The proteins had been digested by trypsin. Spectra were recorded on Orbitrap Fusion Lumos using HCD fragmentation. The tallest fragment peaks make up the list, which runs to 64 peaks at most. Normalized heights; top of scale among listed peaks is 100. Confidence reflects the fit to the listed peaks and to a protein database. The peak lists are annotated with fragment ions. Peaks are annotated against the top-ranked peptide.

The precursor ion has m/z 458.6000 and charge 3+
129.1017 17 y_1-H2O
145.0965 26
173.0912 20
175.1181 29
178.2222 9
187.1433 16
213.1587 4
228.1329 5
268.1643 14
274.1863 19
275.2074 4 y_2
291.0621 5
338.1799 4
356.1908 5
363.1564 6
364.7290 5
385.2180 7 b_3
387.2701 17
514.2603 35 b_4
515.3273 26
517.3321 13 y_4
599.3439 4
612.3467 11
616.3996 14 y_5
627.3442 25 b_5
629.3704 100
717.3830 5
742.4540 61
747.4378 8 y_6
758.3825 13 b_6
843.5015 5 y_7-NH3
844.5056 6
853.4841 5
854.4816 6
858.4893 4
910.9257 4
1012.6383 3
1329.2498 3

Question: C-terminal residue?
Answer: The residue is lysine (K).

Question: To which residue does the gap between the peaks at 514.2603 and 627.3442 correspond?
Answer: The spacing comes out at 113.0839. That corresponds to leucine or isoleucine (L/I), residue mass 113.0841.

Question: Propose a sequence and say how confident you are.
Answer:
- RVEELMVELKK, 0.99

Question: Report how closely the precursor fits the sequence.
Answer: A theoretical m/z of 458.5989 puts the error at +2.4 ppm.

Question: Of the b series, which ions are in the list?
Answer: b3, b4, b5 and b6.

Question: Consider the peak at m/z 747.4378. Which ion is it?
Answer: The ion y_6 accounts for m/z 747.4378: the last 6 residues (MVELKK), charge 1+.